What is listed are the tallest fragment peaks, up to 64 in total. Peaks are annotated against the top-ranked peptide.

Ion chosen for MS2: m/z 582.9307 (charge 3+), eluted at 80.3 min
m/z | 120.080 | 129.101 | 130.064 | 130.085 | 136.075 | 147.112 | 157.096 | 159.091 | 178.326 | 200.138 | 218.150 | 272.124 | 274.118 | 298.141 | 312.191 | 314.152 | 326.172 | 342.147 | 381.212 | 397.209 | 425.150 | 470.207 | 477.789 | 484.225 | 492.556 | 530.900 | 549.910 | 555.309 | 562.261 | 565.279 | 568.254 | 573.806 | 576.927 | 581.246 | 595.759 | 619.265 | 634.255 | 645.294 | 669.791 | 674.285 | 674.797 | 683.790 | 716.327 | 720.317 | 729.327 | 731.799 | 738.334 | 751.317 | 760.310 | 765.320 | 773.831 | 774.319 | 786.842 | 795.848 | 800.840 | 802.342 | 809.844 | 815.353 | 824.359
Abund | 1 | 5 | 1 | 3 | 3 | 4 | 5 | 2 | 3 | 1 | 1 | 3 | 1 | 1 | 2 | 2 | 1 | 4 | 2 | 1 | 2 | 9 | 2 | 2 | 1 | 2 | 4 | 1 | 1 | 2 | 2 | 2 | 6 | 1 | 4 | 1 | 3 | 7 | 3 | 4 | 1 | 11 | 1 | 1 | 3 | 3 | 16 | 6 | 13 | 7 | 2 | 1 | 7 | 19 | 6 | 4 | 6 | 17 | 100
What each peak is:
147.11	y1 +K
218.15	y2 +A
381.21	y3 +Y
595.76	y11++
645.29	y12++ +V
738.33	y13++ +W
492.56	y13+++
795.85	y14++ +D
530.90	y14+++
824.36	y15++ +G
549.91	y15+++
157.10	b2 +VG
272.12	b3 +D
130.09	y1-NH3
200.14	y2-H2O
729.33	y13-H2O++
786.84	y14-H2O++
815.35	y15-H2O++
129.10	a2
576.93	p-H2O+++
136.08	imm. Y
159.09	imm. W
What it could be: {"VGDWVTGVAGWAEYAK and a calcium ion in place of two protons (+37.947 Da), position not fixed by the fragments": "90%"}
Precursor neutral mass: 1745.770 Da

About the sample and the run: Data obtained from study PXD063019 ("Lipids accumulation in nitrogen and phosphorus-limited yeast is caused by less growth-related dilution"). Species in the dataset: Yarrowia lipolytica and Rhodotorula toruloides. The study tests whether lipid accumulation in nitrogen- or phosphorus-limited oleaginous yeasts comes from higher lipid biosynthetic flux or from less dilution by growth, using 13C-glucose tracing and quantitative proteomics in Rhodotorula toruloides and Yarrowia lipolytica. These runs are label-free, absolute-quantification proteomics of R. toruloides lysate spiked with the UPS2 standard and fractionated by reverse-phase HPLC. Sample details: strain: IFO0880; material: cells; method: label-free data-dependent acquisition, Orbitrap Fusion Lumos. Peptides were produced with trypsin as the protease. Frag. method: HCD.